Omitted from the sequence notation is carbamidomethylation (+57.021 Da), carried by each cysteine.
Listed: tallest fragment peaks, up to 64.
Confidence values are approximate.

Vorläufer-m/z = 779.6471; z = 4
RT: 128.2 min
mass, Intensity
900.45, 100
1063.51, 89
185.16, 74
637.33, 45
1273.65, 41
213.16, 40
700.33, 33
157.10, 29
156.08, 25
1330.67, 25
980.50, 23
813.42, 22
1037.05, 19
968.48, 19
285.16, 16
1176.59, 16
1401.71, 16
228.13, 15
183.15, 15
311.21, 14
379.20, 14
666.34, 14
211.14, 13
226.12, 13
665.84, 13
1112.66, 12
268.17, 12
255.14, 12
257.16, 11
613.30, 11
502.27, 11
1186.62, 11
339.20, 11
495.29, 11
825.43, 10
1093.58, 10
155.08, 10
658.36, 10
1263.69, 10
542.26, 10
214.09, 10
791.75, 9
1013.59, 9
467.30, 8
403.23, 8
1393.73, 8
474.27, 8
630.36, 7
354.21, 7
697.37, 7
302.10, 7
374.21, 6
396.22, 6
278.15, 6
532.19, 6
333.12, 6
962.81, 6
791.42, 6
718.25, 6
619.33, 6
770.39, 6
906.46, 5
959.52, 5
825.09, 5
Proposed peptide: IVADDETGEILGCHIVGPHAGELIHQVVH, probability 90%
PTMs: only the fixed ones
Elemental formula: C136H215N39O43S
Bond coverage: 12 of 28
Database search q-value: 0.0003
Source protein: Dihydrolipoyl dehydrogenase (lpdA, O66945)
Organism: Aquifex aeolicus
Termini: one end was not made by the enzyme
Fragment assignments: y1 at 156.08, a2 at 185.16, b2 at 213.16, y2 at 255.14, internal-ADD at 302.10, y3 at 354.21, y5 at 619.33, y13 2+ at 697.37, y22 3+ at 791.42, y22 3+ 13C at 791.75, y23 3+ at 825.09, y23 3+ 13C at 825.43, y25 3+ at 906.46, y27 3+ at 968.48, y18 2+ at 980.50, y19 2+ at 1037.05, y20 2+ at 1093.58, y22 2+ at 1186.62, y13 at 1393.73

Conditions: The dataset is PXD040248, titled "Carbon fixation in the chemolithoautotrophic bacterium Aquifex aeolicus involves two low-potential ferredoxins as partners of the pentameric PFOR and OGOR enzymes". The sample analysed here came from Aquifex aeolicus. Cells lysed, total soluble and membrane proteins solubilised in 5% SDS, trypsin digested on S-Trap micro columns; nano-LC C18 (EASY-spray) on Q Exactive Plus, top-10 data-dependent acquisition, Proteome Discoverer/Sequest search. Conditions of this sample: strain: VF5; material: cells; medium: SME mineral medium with thiosulfate under H2/CO2; time: late exponential phase; extract: total protein extract (5% SDS), S-Trap digestion. Proteins were proteolysed with trypsin. Fragmented using HCD.